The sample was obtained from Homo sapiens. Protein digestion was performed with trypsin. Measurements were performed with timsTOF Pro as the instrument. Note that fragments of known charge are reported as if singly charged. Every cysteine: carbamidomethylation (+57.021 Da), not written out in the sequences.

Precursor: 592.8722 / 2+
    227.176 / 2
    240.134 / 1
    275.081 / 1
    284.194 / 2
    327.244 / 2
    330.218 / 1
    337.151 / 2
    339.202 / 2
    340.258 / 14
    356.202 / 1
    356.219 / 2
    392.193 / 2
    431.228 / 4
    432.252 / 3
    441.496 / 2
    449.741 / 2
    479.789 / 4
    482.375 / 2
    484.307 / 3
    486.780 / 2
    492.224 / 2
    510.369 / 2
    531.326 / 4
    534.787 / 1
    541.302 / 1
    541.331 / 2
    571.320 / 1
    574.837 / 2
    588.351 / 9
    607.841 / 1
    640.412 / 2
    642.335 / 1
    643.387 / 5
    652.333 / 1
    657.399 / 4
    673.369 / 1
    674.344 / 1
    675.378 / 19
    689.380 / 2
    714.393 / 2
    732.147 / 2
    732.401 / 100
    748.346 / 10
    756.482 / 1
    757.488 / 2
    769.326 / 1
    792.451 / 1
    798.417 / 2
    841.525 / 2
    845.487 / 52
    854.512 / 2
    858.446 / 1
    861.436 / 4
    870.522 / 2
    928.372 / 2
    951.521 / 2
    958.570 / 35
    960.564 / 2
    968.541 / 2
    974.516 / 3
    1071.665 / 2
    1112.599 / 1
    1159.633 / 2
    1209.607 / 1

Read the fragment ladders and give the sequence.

The precursor has m/z 592.8722 and charge 2+, which gives a neutral mass of 1183.730 Da.

y series read C-terminus first; origin at water plus a proton (19.018):
y ion 432.252: +413.234 = a stretch that the mass alone does not identify
y ion 531.326: +99.074 = V
y ion 588.351: +57.025 = G
y ion 675.378: +87.027 = S
y ion 732.401: +57.023 = G
y ion 845.487: +113.086 = L/I
y ion 958.570: +113.083 = L/I
y ion 1071.665: +113.095 = L/I
How far from the last y ion to MH+? 113.07 = L/I

The b ions, taken from the N-terminus, build up from a proton (1.007):
b2 227.176: +226.169 = perhaps L/I + L/I
b3 340.258: +113.082 = L/I
b5 510.369: +170.111 = a mass that would fit A + V, or G + L/I

Putting the steps together: LLLLGSGV(413.234 Da). This is not a full sequence. L = Leu or Ile.

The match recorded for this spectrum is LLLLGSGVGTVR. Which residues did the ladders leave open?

413.234 = GTVR (calculated 413.239)
Whole peptide: calculated 1183.729 Da, measured 1183.730.

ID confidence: 0.99
Annotation:
- 432.252: y4
- 531.326: y5
- 588.351: y6
- 675.378: y7
- 732.401: y8
- 845.487: y9
- 958.570: y10
- 479.789: y10(2+)
- 1071.665: y11
- 227.176: b2
- 340.258: b3
- 510.369: b5
- 571.320: y6-NH3
- 714.393: y8-H2O
- 482.375: a5